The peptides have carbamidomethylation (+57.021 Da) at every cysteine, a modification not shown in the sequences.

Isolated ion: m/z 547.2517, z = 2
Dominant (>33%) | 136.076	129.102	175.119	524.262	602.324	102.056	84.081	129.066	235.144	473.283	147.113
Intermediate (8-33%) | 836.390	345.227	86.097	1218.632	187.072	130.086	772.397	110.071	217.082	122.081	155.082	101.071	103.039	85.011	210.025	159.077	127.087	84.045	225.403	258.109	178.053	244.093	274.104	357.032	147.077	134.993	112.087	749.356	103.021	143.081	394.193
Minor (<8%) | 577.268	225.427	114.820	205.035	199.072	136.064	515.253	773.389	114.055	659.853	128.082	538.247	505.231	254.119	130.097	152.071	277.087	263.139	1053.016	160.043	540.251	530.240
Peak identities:
ion	m/z
y1	175.119
y3	345.227
y4	473.283
y5	602.324
y6	749.356
y7	836.390
b2	129.066
b3	258.109
y7-CH4SO	772.397
a2	101.071
p-CH4SO++	515.253
p-H2O++	538.247
int(GES)	274.104
imm. E-H2O	84.045
imm. L/I	86.097
imm. E	102.056
imm. R-NH3	112.087
Peptide candidates: {"AGESM(ox)EQGLR": "almost certain, 99%"}
PTMs: oxidation on M5
Calculated mass: 1092.4870 Da
Mass error: +1.7 ppm
From protein: Uracil phosphoribosyltransferase (FUR1, P18562)
Residues: 86-95
Protein's organism: Saccharomyces cerevisiae

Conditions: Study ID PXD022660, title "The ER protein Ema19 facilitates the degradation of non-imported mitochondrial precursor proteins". Organisms in this study: Chlamydomonas reinhardtii and Saccharomyces cerevisiae. Recorded for this sample: material: cell lysate; medium: full medium with 2% glucose; extract: GFP-Trap co-immunoprecipitation, on-bead tryptic digest. The enzyme used for digestion was trypsin. Run on Q Exactive HF. Where isotope peaks gave a fragment's charge, it was converted to its singly charged m/z.